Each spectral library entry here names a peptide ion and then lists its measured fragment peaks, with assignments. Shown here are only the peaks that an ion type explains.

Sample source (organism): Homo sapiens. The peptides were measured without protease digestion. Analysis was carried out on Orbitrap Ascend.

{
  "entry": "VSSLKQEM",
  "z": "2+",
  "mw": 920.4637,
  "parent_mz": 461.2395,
  "mz": [150.0585, 159.1129, 187.1078, 242.1866, 256.1296, 359.1842, 389.1490, 407.1610, 416.2507, 457.2779, 535.2552, 643.3796, 648.3398, 717.3638, 735.3712, 772.4206, 804.3904, 805.3806, 822.4036],
  "intensity": [17, 41, 27, 7, 7, 8, 16, 15, 6, 22, 42, 5, 13, 6, 84, 23, 9, 7, 100],
  "label": ["y1", "a2", "b2", "internal LK", "b3-H2O", "y6-H2O(2+)", "y3-H2O", "y3", "internal SSLK", "internal SLKQ", "y4", "b6", "y5", "y6-H2O", "y6", "b7", "y7-H2O", "y7-NH3", "y7"]
}
Probability correct: 99%

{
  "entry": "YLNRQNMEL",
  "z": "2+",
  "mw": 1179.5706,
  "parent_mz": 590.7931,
  "mz": [136.0758, 243.1344, 249.1602, 277.1548, 386.6907, 452.2109, 516.7341, 547.2990, 789.4020, 790.3936, 886.4206, 903.4064, 904.4291, 920.4410, 1049.4900],
  "intensity": [62, 55, 45, 12, 10, 12, 13, 17, 95, 21, 17, 12, 79, 100, 78],
  "label": ["Imm-Y", "y2-H2O", "a2", "b2", "b6-NH3(2+)", "b7-NH3(2+)", "b8-NH3(2+)", "b4", "b6", "y6", "y7-H2O", "b7-NH3", "y7", "b7", "b8"]
}
Probability correct: 99%

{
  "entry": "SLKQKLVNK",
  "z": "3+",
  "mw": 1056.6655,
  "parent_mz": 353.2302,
  "mz": [129.1023, 130.0865, 147.1131, 173.1287, 244.1294, 261.1557, 360.2250, 370.2444, 385.2565, 457.2775, 473.3094, 498.3398, 729.4655, 840.5303, 857.5581],
  "intensity": [100, 13, 7, 67, 5, 24, 16, 6, 10, 7, 16, 7, 5, 13, 25],
  "label": ["y1-H2O", "y1-NH3", "y1", "a2", "y2-NH3", "y2", "y3", "internal LKQ", "internal KQK", "b4", "y4", "internal LKQK", "y6", "y7-NH3", "y7"]
}
Probability correct: 99%

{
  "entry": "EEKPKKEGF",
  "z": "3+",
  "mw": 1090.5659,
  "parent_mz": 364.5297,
  "mz": [120.0808, 166.0864, 187.0722, 223.1079, 226.1549, 354.2500, 417.2486, 426.2353, 435.2368, 480.2465, 608.3419, 705.3962, 908.4842, 926.4944],
  "intensity": [79, 16, 5, 6, 18, 7, 8, 11, 19, 11, 9, 54, 26, 100],
  "label": ["Imm-F", "y1", "internal EG", "y2", "internal KP", "internal KPK", "y7(2+)", "b7-H2O(2+)", "b7(2+)", "y4", "y5", "y6", "b8-H2O", "b8"]
}
Probability correct: 99%

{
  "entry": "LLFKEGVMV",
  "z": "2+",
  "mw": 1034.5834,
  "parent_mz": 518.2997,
  "mz": [118.0862, 120.0809, 199.1807, 227.1754, 249.1275, 276.1714, 414.2353, 662.3528, 787.4731, 809.4235, 918.5132, 922.5078],
  "intensity": [6, 10, 57, 11, 15, 4, 8, 6, 44, 100, 20, 17],
  "label": ["y1", "Imm-F", "a2", "b2", "y2", "internal FK", "internal KEGV", "y6", "b7", "y7", "b8", "y8"]
}
Probability correct: 99%